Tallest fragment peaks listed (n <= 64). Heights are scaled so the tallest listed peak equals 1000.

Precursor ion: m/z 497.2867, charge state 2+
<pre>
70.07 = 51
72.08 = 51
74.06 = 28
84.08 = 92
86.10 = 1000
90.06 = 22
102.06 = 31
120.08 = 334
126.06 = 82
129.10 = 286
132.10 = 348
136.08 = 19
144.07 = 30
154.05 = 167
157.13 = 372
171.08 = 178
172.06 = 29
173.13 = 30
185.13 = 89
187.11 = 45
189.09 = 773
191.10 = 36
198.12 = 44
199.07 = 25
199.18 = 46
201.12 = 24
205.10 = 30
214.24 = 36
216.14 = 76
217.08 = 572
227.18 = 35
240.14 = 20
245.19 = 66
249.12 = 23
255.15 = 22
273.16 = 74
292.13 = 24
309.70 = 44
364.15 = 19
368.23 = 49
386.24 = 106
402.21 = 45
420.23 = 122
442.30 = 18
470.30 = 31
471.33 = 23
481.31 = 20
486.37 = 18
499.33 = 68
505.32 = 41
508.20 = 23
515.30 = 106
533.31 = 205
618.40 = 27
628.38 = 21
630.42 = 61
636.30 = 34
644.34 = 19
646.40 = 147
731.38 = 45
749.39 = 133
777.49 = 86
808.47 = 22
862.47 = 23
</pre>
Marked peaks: 86.10 [imm. L/I], 189.09 [a2], 217.08 [b2], 132.10 [y1], 120.08 [imm. F], 749.39 [b7], 420.23 [int(FGSK)], 386.24 [int(GSKI)], 84.08 [imm. K-NH3], 777.49 [y7], 216.14 [int(SK)], 273.16 [int(GSK)], 245.19 [y2], 630.42 [y6], 731.38 [b7-H2O], 198.12 [int(SK-H2O)], 227.18 [y2-H2O], 636.30 [b6], 102.06 [imm. E], 205.10 [int(FG)], 199.07 [b2-H2O], 292.13 [int(FGS)], 862.47 [b8], 508.20 [b5], 255.15 [int(GSK-H2O)], 364.15 [b3], 442.30 [int(SKII)], 486.37 [y4]
Putative peptide: SEFGSKIIL
Confidence: near certain, 99%
Theoretical neutral mass: 992.5542 Da
Precursor error: +4.6 ppm
Explained intensity: 63%
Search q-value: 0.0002
Taxon: Homo sapiens

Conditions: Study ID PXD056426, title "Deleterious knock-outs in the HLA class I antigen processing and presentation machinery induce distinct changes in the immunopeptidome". The origin of the sample is Homo sapiens. Data were acquired on peptides that had not been treated with a protease. The mass spectrometer used was Q Exactive HF, with HCD as the fragmentation method.